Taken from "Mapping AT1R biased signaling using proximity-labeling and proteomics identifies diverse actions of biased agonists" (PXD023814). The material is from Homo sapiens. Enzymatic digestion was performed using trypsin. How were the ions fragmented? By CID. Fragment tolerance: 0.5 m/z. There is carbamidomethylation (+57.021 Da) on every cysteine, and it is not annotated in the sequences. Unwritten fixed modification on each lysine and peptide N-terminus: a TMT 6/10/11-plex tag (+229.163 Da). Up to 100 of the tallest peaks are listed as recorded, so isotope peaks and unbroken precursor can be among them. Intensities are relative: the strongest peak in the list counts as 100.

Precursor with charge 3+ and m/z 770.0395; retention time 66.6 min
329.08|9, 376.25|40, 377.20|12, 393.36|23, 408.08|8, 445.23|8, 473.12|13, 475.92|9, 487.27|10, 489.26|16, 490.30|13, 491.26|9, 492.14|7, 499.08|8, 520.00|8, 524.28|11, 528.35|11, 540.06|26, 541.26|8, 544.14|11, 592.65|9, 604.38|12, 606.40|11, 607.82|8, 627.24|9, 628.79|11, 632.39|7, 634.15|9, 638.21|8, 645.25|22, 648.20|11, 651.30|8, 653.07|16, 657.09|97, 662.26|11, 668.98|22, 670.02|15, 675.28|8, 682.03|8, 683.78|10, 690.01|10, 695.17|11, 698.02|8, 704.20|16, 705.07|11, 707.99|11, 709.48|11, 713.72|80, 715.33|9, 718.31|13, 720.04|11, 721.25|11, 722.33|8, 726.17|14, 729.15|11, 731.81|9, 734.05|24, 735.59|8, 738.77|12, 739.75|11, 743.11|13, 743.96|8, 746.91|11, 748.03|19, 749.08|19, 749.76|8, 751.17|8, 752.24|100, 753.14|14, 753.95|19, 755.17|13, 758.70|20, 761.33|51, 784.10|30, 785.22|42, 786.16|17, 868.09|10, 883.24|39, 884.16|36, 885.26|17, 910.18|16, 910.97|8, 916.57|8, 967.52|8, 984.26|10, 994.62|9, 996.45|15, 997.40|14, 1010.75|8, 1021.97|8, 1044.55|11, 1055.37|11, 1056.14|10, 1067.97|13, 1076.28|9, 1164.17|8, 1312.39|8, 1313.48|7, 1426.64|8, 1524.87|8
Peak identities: b1 (329.08); y4 (540.06); y10++ (627.24); y5-H2O (651.30); b9++ (657.09); y5 (668.98); b10++ or y12++ (713.72); y6 (784.10); y7 or b5 (883.24); b6 (984.26); y8 (996.45); b7 (1055.37); b9 (1312.39); b9 M+1 (1313.48); b11 (1524.87)
Candidate: VYFDETAQEIVDEFAM[+15.9949]R, probability 0.99
Calculated mass: 2307.0932 Da; Precursor error: +1.5 ppm; Share of listed intensity explained: 24%; Bonds covered: 7 of 16; Source protein: Protein unc-13 homolog B (UNC13B, O14795); Taxon: Homo sapiens; Order not fixed by the main ion series: Y2-T6, Q8-E9, I10-V11, F14-R17